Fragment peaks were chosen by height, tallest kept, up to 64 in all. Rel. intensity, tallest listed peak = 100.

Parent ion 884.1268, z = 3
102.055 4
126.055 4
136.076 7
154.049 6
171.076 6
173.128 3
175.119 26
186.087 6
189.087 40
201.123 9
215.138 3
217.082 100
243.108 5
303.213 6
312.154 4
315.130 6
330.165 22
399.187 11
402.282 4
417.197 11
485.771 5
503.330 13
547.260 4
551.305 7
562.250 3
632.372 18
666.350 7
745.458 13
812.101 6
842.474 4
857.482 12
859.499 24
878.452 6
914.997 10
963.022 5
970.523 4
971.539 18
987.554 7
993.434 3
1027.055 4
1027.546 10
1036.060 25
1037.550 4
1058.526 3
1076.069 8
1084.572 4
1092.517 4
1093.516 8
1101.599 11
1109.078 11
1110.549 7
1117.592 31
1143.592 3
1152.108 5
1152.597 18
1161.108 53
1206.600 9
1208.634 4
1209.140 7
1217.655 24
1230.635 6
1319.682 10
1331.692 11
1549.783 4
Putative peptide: SELSYELDRLLTENQNLETVKR
Est. probability: 99%
Calculated monoisotopic mass: 2649.3610 Da
Precursor mass error: -0.9 ppm
Explained intensity: 92%
Protein match: Tektin-5 (TEKT5, Q96M29)
Species: Homo sapiens
Measured neutral mass: 2649.359 Da
Residues the ladder does not order: S1-E2
Peaks accounted for:
ion	m/z
b2+	217.082
y19++	1161.108
a2+	189.087
y18++	1117.592
y1+	175.119
y17++	1036.060
y20++	1217.655
y7+	859.499
b3+	330.165
y16++	971.539
y19-NH3++	1152.597
y5+	632.372
y4+	503.330
y6+	745.458
y14++	857.482
y9+	1101.599
y18-NH3++	1109.078
b4-H2O+	399.187
b4+	417.197
y11+	1331.692
y17-NH3++	1027.546
y15++	914.997
b11+	1319.682
LS internal	201.123
b10+	1206.600
b9+	1093.516
y8+	987.554
y9++	551.305
y20-NH3++	1209.140
immonium Y	136.076
y11++	666.350
y10+	1230.635
precursor-NH3+++	878.452
y20+++	812.101
y2+	303.213
y16-NH3++	963.022
NQ internal	243.108
y19-H2O++	1152.108
y8-NH3++	485.771
y8-NH3+	970.523
immonium E	102.055
y7-NH3+	842.474
b9++	547.260
b13+	1549.783
y20-H2O++	1208.634
y9-NH3+	1084.572
b3-H2O+	312.154
y17-H2O++	1027.055
y3+	402.282
LT internal	215.138
b5-H2O+	562.250
LS-CO internal	173.128

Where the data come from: Sample from Homo sapiens. Sample details: material: ejaculated spermatozoa. The digest was prepared with trypsin. Frag. method: HCD.